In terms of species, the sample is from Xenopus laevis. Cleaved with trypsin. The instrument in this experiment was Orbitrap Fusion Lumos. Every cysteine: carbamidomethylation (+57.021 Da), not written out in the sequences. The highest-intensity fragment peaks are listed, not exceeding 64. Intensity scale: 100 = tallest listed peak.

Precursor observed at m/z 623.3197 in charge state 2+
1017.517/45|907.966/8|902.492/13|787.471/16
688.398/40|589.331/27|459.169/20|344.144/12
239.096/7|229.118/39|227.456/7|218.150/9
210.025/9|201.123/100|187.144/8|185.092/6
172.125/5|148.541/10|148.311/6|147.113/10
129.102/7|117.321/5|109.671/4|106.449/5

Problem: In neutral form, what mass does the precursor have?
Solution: M = (m/z − 1.00728) × 2 = 1244.625 Da.

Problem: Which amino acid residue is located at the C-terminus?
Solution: Lysine [K].

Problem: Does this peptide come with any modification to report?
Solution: No modifications to list.

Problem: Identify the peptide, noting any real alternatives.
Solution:
1. DLDDVVNSGLAK - 0.99

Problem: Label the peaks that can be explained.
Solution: 201.123 (a2), 1017.517 (y10), 688.398 (y7), 229.118 (b2), 589.331 (y6), 459.169 (b4), 787.471 (y8), 902.492 (y9), 344.144 (b3), 147.113 (y1), 218.150 (y2), 129.102 (y1-18)

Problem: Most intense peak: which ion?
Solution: Assignment for m/z 201.123: a2, i.e. the first 2 residues (DL), charge 1+, minus CO.

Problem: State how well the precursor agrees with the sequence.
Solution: The theoretical value, m/z 623.3197, yields a relative error of 0.0 ppm.